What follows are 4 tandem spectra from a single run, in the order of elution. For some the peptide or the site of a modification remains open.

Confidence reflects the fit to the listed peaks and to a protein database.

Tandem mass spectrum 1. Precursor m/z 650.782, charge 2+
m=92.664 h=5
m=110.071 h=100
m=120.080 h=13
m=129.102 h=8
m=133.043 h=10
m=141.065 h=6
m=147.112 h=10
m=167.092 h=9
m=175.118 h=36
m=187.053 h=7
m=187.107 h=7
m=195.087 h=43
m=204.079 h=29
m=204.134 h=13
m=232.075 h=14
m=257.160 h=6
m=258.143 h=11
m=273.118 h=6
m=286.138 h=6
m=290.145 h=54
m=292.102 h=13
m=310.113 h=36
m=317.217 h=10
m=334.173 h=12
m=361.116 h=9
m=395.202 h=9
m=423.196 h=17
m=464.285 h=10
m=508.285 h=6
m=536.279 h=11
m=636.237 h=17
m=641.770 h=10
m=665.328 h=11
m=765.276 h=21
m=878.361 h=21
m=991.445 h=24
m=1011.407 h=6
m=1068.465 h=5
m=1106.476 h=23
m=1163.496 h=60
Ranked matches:
1) HGDLLEC[Carbamidomethyl]ADDR: 0.99
Calculated monoisotopic mass: 1299.5514 Da
Matched intensity: 83%
Specificity: one end was not made by the enzyme
Residues the ladder does not order: C7-D9
Ions assigned:
175.12 → y1
290.15 → y2
636.24 → y5
765.28 → y6
878.36 → y7
991.45 → y8
1106.48 → y9
1163.50 → y10
195.09 → b2
310.11 → b3
423.20 → b4
536.28 → b5
665.33 → b6
1011.41 → b9
273.12 → y2-17
292.10 → b3-18
167.09 → a2
395.20 → a4
508.29 → a5
641.77 → parent-18^2
204.08 → internal C[Carbamidomethyl]A-28
232.08 → internal C[Carbamidomethyl]A
286.14 → internal GDL
361.12 → internal EC[Carbamidomethyl]A
110.07 → Imm-H
133.04 → Imm-C(cam)

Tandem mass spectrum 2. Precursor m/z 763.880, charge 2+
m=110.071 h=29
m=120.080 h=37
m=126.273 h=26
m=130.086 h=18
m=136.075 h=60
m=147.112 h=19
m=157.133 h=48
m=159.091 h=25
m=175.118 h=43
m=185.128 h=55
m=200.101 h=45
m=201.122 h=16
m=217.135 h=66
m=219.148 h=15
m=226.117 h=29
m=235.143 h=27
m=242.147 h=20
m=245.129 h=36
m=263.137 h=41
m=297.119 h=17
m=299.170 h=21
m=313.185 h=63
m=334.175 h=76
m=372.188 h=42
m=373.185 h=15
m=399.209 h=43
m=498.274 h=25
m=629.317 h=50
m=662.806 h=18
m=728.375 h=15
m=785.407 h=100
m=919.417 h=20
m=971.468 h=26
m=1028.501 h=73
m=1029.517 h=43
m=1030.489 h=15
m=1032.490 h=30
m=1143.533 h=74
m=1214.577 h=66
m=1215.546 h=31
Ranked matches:
1) LAQAN[Deamidated]GWGVMVSHR: 0.40
Ions assigned:
175.12 → y1
399.21 → y3
498.27 → y4
629.32 → y5
728.38 → y6
785.41 → y7
1028.50 → y9
1143.53 → y10
1214.58 → y11
185.13 → b2
313.19 → b3
662.81 → y12-18^2
157.13 → a2
200.10 → internal AQ
110.07 → Imm-H
159.09 → Imm-W

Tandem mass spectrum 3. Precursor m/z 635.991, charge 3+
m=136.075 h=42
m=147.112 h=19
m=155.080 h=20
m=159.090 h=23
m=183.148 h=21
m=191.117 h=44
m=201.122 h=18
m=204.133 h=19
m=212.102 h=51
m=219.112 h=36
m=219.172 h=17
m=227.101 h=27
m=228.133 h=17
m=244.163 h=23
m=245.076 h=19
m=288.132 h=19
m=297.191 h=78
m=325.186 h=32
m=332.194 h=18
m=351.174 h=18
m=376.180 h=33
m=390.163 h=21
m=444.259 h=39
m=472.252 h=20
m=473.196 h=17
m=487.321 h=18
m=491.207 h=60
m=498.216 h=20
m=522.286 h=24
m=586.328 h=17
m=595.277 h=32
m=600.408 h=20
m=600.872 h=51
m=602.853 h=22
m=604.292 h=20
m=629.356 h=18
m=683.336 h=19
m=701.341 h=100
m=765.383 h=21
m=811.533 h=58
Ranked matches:
1) HITDQIGMFSFTGLNPK: 0.50
Ions assigned:
147.11 → y1
244.16 → y2
629.36 → y6
595.28 → b5
765.38 → b7

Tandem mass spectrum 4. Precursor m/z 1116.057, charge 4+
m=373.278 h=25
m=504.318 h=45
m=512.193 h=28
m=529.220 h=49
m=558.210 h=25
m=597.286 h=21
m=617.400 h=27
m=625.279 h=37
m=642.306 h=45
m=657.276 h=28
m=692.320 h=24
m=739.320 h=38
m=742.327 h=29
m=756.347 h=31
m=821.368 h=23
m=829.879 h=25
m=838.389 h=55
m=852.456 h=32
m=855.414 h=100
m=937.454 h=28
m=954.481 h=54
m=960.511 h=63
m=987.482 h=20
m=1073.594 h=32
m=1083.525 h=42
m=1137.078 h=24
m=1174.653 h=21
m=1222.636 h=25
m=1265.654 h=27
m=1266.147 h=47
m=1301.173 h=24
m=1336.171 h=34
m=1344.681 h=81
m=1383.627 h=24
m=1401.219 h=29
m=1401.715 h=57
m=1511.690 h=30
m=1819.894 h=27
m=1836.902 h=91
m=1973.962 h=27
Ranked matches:
1) LGEDNINVVEGNEQFISASKSIVHP[Oxidation]S[Formyl]YNSNTLNNDIMLIK: 0.25
2) LGEDNINVVEGNEQFISASKSIVH[Oxidation]PS[Formyl]YNSNTLNNDIMLIK: 0.15
Localization is not certain.
Ions assigned for the first candidate:
373.28 → y3
504.32 → y4
617.40 → y5
960.51 → y8
1073.59 → y9
529.22 → b5
642.31 → b6
756.35 → b7
855.41 → b8
954.48 → b9
1083.53 → b10
1383.63 → b13
1511.69 → b14
512.19 → b5-17
625.28 → b6-17
739.32 → b7-17
838.39 → b8-17
937.45 → b9-17

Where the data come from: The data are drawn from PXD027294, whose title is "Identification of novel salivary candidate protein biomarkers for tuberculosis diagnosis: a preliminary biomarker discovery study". The sample derives from Homo sapiens. Peptides were produced with trypsin as the protease. Instrument used: Q Exactive. Fragmentation used: HCD.